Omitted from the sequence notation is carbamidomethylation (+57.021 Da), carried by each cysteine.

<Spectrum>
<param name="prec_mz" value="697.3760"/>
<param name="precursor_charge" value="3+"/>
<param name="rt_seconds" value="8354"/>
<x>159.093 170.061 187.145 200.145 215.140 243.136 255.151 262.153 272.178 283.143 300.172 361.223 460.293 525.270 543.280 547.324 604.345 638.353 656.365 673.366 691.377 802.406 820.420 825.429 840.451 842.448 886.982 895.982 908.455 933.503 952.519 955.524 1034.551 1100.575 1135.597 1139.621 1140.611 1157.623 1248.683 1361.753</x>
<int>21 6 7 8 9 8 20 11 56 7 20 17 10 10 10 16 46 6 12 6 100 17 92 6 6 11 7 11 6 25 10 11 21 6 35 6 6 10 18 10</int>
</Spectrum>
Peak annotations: {"immonium W": 159.093, "internal IT-CO": 187.145, "internal IT": 215.140, "internal LE": 243.136, "y2": 262.153, "a2": 272.178, "b2": 300.172, "y3": 361.223, "y4": 460.293, "y5": 547.324, "y6": 604.345, "y7-H2O": 673.366, "y7": 691.377, "y8-H2O": 802.406, "y8": 820.420, "b7": 842.448, "y17-H2O 2+": 886.982, "y17 2+": 895.982, "y9": 933.503, "y18 2+": 952.519, "b8": 955.524, "y10": 1034.551, "y11": 1135.597, "b10-H2O": 1139.621, "b10-NH3": 1140.611, "b10": 1157.623, "y12": 1248.683}
Candidates: {"WLEGDKLITTLESGSVVSR": "99%"}
PTMs: none
Precursor error: +0.3 ppm
Share of listed intensity explained: 84%
Backbone bonds with an ion: 13 of 18
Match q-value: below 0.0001
Precursor neutral mass: 2089.106 Da
Stretches of unproven order: E3-L7, S18-R19

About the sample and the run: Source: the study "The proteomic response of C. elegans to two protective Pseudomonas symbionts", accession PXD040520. The sample is from Caenorhabditis elegans. The study asks how two protective Pseudomonas isolates from the natural C. elegans microbiota change the host proteome. Wild-type worms were raised on peptone-free medium plates with lawns of P. lurida MYb11, P. fluorescens MYb115 or the control E. coli OP50, and were harvested as young adults, with four biological replicates per diet. The digest was prepared with trypsin. Acquisition details: instrument Orbitrap Fusion Lumos, fragmentation HCD.